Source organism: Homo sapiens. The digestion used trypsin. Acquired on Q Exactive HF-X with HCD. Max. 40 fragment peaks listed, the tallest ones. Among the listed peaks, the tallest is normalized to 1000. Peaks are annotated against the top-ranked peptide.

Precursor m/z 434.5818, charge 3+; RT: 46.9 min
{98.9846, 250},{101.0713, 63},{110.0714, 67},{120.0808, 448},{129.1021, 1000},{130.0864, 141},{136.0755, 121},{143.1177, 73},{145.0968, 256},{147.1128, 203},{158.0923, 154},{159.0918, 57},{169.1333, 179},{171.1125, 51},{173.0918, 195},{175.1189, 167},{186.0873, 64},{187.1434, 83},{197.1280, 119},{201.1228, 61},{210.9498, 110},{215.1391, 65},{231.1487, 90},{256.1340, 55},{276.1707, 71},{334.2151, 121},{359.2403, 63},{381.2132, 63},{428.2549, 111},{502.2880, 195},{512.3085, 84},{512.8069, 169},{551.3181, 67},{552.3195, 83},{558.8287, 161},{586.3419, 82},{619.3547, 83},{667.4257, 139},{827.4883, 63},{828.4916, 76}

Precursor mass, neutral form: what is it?
Using (m/z − 1.00728) × 3, the mass is 1300.724 Da.

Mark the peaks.
502.2880 y8²⁺, 175.1189 y1, 558.8287 y9²⁺, 158.0923 a2, 136.0755 immonium Y, 619.3547 y5, 276.1707 b5-NH3²⁺, 186.0873 b2, 359.2403 y3

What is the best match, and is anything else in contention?
NALLRDPYALR 0.99

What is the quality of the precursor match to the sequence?
Error in ppm: -1.2 (calculated m/z 434.5823).

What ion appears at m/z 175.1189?
That's y1 at m/z 175.1189, in other words the last residue (R), charge 1+.

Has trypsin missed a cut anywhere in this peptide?
Yes, 1; the enzyme did not cut after R5.